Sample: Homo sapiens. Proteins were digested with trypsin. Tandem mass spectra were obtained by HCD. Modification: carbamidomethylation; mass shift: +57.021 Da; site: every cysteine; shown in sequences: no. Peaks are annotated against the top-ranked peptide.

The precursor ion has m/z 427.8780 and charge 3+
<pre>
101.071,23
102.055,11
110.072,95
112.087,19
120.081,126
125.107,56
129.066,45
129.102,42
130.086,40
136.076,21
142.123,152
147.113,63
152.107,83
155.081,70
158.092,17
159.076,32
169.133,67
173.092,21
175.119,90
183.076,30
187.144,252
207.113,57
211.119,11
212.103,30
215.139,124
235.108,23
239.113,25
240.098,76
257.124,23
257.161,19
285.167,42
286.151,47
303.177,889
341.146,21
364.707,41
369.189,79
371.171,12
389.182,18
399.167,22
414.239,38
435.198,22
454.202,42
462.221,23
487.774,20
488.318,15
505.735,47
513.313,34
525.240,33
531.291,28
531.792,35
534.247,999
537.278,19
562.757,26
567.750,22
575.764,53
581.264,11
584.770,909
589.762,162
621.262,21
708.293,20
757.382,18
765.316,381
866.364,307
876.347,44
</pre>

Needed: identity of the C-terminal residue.
R, that is, arginine.

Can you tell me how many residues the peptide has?
The peptide has 11 residues.

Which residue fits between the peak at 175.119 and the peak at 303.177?
The match is glutamine (Q): gap 128.058, residue mass 128.059.

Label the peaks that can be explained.
y1 +R: 175.119
y2 +Q: 303.177
y4 +YD: 581.264
y5^2 +R: 369.189
y7^2 +AD: 462.221
y8^2 +S: 505.735
y9^2 +G: 534.247
y10^2 +T: 584.770
b2 +LT: 215.139
y1-NH3: 158.092
y2-H2O: 285.167
y2-NH3: 286.151
y9-H2O^2: 525.240
y10-H2O^2: 575.764
a2: 187.144
internal-TG: 159.076
internal-DRY: 435.198
imm. Q: 101.071
imm. R-NH3: 112.087
imm. Y: 136.076

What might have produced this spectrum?
LTGSADRYDQR, 0.99

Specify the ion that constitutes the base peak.
m/z 534.247 corresponds to y9^2, i.e. the last 9 residues (GSADRYDQR), charge 2+.